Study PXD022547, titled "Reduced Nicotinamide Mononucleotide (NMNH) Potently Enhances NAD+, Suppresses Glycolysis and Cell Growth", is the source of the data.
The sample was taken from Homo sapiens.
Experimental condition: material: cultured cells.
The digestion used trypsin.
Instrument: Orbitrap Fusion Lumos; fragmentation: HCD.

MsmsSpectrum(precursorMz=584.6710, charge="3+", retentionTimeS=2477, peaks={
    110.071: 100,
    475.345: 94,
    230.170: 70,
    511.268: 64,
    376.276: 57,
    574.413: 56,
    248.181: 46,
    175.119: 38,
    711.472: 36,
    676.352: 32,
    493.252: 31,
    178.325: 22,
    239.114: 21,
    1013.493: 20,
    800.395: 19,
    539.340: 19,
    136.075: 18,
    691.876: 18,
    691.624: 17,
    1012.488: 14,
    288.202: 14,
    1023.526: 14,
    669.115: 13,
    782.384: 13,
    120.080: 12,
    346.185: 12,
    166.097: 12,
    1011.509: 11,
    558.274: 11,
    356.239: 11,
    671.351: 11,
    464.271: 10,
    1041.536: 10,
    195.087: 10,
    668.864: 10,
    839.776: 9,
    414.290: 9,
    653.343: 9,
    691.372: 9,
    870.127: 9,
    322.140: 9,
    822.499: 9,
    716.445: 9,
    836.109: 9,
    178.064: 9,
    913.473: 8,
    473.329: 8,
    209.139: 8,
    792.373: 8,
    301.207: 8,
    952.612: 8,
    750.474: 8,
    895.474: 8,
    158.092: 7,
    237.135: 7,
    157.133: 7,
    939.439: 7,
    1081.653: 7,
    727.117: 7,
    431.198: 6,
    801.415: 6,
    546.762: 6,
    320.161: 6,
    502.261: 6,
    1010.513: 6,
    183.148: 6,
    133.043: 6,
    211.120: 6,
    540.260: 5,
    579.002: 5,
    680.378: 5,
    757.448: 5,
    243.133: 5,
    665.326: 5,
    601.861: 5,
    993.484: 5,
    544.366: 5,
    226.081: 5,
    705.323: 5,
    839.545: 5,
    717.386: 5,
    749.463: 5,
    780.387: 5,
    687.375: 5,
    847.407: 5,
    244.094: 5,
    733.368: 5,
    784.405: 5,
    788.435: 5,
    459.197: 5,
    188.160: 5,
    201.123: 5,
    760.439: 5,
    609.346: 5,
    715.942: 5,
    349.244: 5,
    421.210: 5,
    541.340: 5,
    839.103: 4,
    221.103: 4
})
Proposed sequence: HTGYVIELQHVVK[+229.1629]
P(correct): 0.99
Could also be: none found
Mass error: -1.2 ppm
Intensity explained: 49%
Bond coverage: 10 of 12
Observed mass: 1750.991 Da
Stretches of unproven order: H1-T2, G3-Y4
Ions assigned:
ion	m/z
y1 +K[+229.1629]	376.276
y2 +V	475.345
y3 +V	574.413
y4 +H	711.472
y4++	356.239
y6 +LQ	952.612
y7 +E	1081.653
y7++	541.340
y11++	757.448
b2 +HT	239.114
b4 +GY	459.197
b5 +V	558.274
b6 +I	671.351
b7 +E	800.395
b8 +L	913.473
b9 +Q	1041.536
y5-NH3	822.499
b2-H2O	221.103
b5-H2O	540.260
b6-H2O	653.343
b7-H2O	782.384
b8-H2O	895.474
b9-H2O	1023.526
a2	211.120
precursor-NH3+++	579.002
int(HV-CO)	209.139
int(HV)	237.135
int(IE)	243.133
int(GYV)	320.161
int(TGY)	322.140
int(TGYV)	421.210
imm H	110.071
imm Y	136.075
intact tag	230.170